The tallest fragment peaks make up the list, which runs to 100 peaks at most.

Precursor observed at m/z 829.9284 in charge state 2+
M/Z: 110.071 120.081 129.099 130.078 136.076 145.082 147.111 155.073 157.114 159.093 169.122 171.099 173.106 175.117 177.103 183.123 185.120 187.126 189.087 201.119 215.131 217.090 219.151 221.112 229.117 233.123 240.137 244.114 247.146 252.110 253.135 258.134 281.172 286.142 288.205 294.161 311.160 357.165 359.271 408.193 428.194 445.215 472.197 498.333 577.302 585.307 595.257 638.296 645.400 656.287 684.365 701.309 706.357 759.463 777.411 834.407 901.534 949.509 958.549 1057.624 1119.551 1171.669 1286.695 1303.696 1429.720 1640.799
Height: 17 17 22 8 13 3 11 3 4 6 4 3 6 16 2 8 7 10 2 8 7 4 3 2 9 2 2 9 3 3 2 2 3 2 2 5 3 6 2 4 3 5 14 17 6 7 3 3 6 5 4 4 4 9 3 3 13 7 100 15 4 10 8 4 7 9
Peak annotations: 175.117 y1 +R; 288.205 y2 +I; 498.333 y4 +PI; 645.400 y5 +F; 759.463 y6 +N; 901.534 y8 +AA; 958.549 y9 +G; 1057.624 y10 +V; 1171.669 y11 +N; 1286.695 y12 +D; 229.117 b2 +ID; 286.142 b3 +G; 701.309 b7; 201.119 a2; 120.081 F immonium
Hits:
1. IDGSDNVGAANFPIIR | 99%
PTMs: none
Elemental formula: C72H115N21O24
Precursor mass error: -0.1 ppm
Share of listed intensity explained: 46%
Cleavages seen: 12 of 15
Order taken from the database: I1-D2, P13-I14

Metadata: Taxon: Acipenser baerii. The sample: material: seminal plasma; treatment: LH-RH injection. Protein digestion was performed with trypsin. Which instrument? Orbitrap Exploris 480.